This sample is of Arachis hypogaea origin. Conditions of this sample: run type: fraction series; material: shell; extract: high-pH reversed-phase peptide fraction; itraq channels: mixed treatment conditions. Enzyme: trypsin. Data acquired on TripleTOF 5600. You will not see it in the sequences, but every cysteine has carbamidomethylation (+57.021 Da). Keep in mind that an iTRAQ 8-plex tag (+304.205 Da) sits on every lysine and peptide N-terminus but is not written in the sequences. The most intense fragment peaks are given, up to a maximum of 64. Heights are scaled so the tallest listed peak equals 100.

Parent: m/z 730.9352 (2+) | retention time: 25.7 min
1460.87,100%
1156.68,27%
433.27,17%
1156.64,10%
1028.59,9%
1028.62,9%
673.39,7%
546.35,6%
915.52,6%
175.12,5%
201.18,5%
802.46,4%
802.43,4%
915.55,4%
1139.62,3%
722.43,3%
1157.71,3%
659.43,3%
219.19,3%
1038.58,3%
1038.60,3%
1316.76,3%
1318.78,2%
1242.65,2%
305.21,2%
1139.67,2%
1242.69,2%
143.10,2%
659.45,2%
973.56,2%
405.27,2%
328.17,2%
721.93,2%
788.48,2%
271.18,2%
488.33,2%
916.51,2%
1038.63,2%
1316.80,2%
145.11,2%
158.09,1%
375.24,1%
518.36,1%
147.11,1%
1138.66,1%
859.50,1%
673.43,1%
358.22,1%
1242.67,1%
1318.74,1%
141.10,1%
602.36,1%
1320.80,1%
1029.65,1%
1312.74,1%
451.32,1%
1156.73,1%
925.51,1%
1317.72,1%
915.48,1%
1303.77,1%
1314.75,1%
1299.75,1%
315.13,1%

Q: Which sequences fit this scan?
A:
#1 QLIEANLSLR | 99%

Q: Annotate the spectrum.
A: y1-NH3 158.09; y1 175.12; y2-NH3 271.18; intact tag 305.21; y3 375.24; a1 405.27; b1 433.27; a2 518.36; b2 546.35; y5 602.36; b3 659.45; y6 673.39; prec-H2O^2 721.93; prec-NH3^2 722.43; b4 788.48; y7 802.46; y8 915.52; b6 973.56; y9 1028.62; b8-NH3 1156.64; prec 1460.87

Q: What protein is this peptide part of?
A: H(+)-transporting two-sector ATPase (Ahy_A02g008531, A0A445EF65), residues 419 to 428; it is shared, with other genes numbering 7.

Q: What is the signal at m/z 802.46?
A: m/z 802.46 = y7; the last 7 residues (EANLSLR), charge 1+.